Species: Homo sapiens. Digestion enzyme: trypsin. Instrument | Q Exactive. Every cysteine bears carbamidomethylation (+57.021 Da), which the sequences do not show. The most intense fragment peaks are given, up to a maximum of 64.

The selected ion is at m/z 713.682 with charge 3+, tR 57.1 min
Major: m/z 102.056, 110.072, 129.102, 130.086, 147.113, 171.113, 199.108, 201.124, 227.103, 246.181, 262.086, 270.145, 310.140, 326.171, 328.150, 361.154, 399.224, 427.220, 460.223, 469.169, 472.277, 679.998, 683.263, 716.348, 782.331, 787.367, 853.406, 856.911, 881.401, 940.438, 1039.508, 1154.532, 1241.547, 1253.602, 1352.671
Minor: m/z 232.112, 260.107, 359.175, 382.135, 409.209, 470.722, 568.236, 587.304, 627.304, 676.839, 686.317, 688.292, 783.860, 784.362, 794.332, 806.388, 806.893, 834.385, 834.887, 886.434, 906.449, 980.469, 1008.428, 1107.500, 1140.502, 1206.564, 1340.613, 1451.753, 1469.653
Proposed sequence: TPEVTCVVVDVSHEDPEVK, 0.99
Modifications: only the fixed ones | Chemical formula: C91H147N23O34S | Monoisotopic mass: 2138.0202 Da | Matched intensity: 85% | Bonds covered: 17 of 18 | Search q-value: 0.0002 | Observed mass: 2138.024 Da
Peak assignments:
* 102.056 = E immonium
* 110.072 = H immonium
* 129.102 = y1-H2O
* 130.086 = y1-NH3
* 147.113 = y1
* 171.113 = a2
* 199.108 = b2
* 201.124 = int VT
* 227.103 = int PE
* 232.112 = int CV-CO
* 246.181 = y2
* 260.107 = int CV
* 262.086 = int TC
* 310.140 = b3-H2O
* 326.171 = int PEV
* 328.150 = b3
* 359.175 = int CVV
* 361.154 = int VTC
* 382.135 = int HED
* 399.224 = a4
* 409.209 = b4-H2O
* 427.220 = b4
* 460.223 = int VTCV
* 469.169 = int SHED
* 470.722 = y8++
* 472.277 = y4
* 587.304 = y5
* 627.304 = y11++
* 676.839 = y12++
* 679.998 = y18+++
* 686.317 = int PEVTCV
* 688.292 = b6
* 716.348 = y6
* 787.367 = b7
* 806.388 = y14++
* 806.893 = y14++ 13C
* 834.385 = b15++
* 834.887 = b15++ 13C
* 853.406 = y7
* 856.911 = y15++
* 886.434 = b8
* 906.449 = y16++
* 940.438 = y8
* 1039.508 = y9
* 1154.532 = y10
* 1253.602 = y11
* 1352.671 = y12